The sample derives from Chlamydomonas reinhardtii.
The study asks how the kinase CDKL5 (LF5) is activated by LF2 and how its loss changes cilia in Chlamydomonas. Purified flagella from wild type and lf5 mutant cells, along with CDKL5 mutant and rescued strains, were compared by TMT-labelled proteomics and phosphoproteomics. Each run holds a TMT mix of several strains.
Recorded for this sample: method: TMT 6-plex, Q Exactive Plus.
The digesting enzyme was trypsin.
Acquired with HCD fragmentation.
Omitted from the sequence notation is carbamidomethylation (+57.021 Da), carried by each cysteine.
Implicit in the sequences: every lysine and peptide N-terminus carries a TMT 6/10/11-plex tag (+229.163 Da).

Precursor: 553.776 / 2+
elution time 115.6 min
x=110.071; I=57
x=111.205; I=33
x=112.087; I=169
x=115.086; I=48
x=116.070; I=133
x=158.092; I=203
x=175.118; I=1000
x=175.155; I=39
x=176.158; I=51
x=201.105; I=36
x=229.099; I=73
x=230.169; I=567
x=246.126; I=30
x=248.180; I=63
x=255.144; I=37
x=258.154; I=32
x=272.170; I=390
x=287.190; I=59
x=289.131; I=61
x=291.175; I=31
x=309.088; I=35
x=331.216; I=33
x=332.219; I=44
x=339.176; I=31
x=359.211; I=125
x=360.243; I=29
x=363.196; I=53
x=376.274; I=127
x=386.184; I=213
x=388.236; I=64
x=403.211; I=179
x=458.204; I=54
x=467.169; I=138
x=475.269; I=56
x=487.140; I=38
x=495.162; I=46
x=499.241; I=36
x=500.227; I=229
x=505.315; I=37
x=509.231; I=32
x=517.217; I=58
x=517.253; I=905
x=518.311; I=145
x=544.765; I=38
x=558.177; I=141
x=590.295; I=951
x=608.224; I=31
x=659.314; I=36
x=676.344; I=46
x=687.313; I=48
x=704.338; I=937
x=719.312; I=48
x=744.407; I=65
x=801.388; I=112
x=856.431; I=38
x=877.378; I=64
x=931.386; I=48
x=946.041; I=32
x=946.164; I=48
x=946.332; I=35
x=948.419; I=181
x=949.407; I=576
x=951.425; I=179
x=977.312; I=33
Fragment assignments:
y_1 +R: 175.118
y_3 +PM: 403.211
y_4 +N: 517.253
y_6 +SD: 719.312
b_1 +G: 287.190
b_2 +T: 388.236
b_3 +S: 475.269
b_4 +D: 590.295
b_5 +N: 704.338
b_6 +P: 801.388
y_1-NH3: 158.092
y_2-NH3: 289.131
y_3-NH3: 386.184
y_4-H2O: 499.241
y_4-NH3: 500.227
b_5-NH3: 687.313
a_2: 360.243
a_5: 676.344
parent-H2O 2+: 544.765
internal-PM-CO: 201.105
internal-PM: 229.099
imm(R-NH3): 112.087
cleaved tag: 230.169
Peptide matches:
* GTSDNPMR	confident
Modified residues: only the fixed ones
Cleavages seen: 7 of 7
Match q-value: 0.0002
Source protein: valine--tRNA ligase (CHLRE_12g537100v5, A0A2K3D577)
Position in protein: 673-680
Protein's organism: Chlamydomonas reinhardtii
Observed mass: 1105.537 Da
Residues whose order the peaks leave open: none